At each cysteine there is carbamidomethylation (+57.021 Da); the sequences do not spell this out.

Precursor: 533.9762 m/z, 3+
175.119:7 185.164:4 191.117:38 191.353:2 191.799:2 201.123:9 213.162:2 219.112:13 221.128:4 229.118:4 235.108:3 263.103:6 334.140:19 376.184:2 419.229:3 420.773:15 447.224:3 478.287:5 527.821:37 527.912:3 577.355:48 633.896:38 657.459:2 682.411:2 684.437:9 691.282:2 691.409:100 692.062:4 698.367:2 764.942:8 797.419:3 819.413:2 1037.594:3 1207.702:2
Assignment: AFDLVVDRPVTLVR (secure, 99%)
PTMs: none
Calculated monoisotopic mass: 1598.9144 Da
Precursor mass error: -4.8 ppm
Explained intensity: 91%
From protein: NADH dehydrogenase [ubiquinone] 1 beta subcomplex subunit 10 (Ndufb10, G3HBP7)
Taxon: Cricetulus griseus
Precursor neutral mass: 1598.907 Da
Order not shown by the fragments: P9-V13
Labelled peaks: 175.119: y1, 191.117: a2, 201.123: internal VT, 219.112: b2, 229.118: internal DL, 235.108: internal FD-CO, 263.103: internal FD, 334.140: b3, 376.184: internal FDL, 419.229: a4, 420.773: y7^2, 447.224: b4, 478.287: y8^2, 527.821: y9^2, 577.355: y10^2, 633.896: y11^2, 682.411: y12-H2O^2, 684.437: y6, 691.409: y12^2, 764.942: y13^2

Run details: Species sampled: Cricetulus griseus. The proteins underwent trypsin digestion. Fragmentation by HCD; spectra measured on Orbitrap Eclipse.